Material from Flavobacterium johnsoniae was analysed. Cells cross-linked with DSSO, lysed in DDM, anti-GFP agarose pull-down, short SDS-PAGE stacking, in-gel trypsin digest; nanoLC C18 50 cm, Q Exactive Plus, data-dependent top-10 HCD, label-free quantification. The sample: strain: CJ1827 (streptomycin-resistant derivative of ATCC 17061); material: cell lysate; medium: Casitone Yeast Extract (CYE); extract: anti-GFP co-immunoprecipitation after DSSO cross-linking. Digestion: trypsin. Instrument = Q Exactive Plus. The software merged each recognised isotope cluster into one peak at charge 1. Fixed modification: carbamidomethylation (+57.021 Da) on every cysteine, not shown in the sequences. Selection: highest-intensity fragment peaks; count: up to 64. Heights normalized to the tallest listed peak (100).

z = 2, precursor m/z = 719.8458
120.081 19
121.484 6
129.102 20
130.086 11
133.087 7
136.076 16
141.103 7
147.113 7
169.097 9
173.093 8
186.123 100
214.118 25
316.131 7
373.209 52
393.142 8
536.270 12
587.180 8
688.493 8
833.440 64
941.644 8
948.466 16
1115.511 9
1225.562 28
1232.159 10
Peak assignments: y1 +K (147.113), y3 +PE (373.209), y4 +Y (536.270), y7 +PSL (833.440), y8 +D (948.466), y10 +NY (1225.562), b2 +NV (214.118), y1-H2O (129.102), y1-NH3 (130.086), a2 (186.123), int NYD (393.142), imm Y (136.076)
Candidate: NVNYDPSLYPEK
Confidence: 99%
Molecular formula: C65H95N15O22 | Precursor mass error: -0.4 ppm | Bond coverage: 6 of 11 | Residues whose order the peaks leave open: N1-V2, N3-Y4, P6-L8, P10-E11